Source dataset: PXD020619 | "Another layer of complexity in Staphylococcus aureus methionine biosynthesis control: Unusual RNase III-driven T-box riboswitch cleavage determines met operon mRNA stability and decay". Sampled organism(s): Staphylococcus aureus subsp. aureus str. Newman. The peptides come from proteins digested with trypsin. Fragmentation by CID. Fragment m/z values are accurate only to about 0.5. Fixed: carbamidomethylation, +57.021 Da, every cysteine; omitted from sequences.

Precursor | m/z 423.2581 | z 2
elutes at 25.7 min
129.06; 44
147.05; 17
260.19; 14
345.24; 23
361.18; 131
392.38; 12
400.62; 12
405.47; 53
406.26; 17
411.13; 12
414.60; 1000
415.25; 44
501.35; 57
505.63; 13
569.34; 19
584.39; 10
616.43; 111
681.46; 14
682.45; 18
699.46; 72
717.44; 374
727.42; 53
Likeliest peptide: KTDLQLK
Assignment confidence: 99%
Alternatives: none found
Formula: C37H68N10O12; Precursor mass error: -0.2 ppm; Intensity explained: 79%; Bond coverage: 4 of 6; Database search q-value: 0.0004; Protein: Uncharacterized protein (NWMN_1196, A0A0H3KG60); Species: Staphylococcus aureus; Neutral mass: 844.502 Da
Marked peaks:
129.06,y1-H2O
260.19,y2
345.24,b3
414.60,p-H2O 2+
501.35,y4
569.34,b5-NH3
616.43,y5
681.46,b6-H2O
682.45,b6-NH3
717.44,y6